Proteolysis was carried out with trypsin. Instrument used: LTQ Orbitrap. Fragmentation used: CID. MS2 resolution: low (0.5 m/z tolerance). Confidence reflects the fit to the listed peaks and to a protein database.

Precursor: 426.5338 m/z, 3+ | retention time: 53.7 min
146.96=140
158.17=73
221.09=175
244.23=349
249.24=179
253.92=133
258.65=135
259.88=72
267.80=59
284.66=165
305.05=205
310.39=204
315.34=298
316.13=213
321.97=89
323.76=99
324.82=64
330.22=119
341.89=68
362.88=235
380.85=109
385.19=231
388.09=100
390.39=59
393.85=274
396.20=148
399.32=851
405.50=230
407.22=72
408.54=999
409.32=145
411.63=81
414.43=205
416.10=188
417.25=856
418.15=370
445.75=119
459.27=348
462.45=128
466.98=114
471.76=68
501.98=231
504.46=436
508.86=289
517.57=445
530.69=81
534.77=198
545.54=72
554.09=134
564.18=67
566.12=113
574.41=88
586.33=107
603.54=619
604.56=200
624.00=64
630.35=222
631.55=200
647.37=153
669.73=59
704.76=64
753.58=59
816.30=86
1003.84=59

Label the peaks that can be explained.
146.96 -> y1, 158.17 -> y3++, 244.23 -> y2 or b2, 315.34 -> y3, 362.88 -> y6++, 390.39 -> b3-NH3, 407.22 -> b3, 408.54 -> b6++, 462.45 -> y4, 508.86 -> b8-H2O++ or y8-H2O++, 517.57 -> y8++ or b8++, 816.30 -> b6

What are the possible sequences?
KDYFDM[Oxidation]FAPK
Confidence: confident, 99%